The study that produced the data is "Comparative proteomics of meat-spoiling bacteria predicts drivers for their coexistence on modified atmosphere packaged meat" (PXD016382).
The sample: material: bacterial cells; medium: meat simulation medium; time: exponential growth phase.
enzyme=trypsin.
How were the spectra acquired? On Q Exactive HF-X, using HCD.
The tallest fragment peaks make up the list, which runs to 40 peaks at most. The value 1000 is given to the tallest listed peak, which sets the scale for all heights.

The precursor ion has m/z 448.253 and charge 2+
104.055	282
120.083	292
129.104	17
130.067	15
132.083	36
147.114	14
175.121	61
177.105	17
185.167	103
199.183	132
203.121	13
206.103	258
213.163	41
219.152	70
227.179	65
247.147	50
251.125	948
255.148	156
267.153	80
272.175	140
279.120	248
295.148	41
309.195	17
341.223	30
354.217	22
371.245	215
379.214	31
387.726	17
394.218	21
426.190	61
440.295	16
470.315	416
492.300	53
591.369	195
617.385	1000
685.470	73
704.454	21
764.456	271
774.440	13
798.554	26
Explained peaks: 175.121 -> y1 +R, 272.175 -> y2 +P, 371.245 -> y3 +V, 470.315 -> y4 +V, 617.385 -> y5 +F, 309.195 -> y5^2, 764.456 -> y6 +F, 279.120 -> b2 +MF, 426.190 -> b3 +F, 255.148 -> y2-NH3, 354.217 -> y3-NH3, 251.125 -> a2, 219.152 -> int(FV-CO), 247.147 -> int(FV), 267.153 -> int(FF-CO), 295.148 -> int(FF), 394.218 -> int(FFV), 104.055 -> immonium M, 120.083 -> immonium F
Top candidate: MFFVVPR - confident, 99%
Elemental formula: C44H66N10O8S
Calculated monoisotopic mass: 894.4786 Da
Share of listed intensity explained: 79%
Protein: Alpha-glycerophosphate oxidase (glpO, A0AAW9K5G9)
Location: 285-291
Organism: Carnobacterium maltaromaticum
Precursor neutral mass: 894.491 Da
Order not fixed by the main ion series: none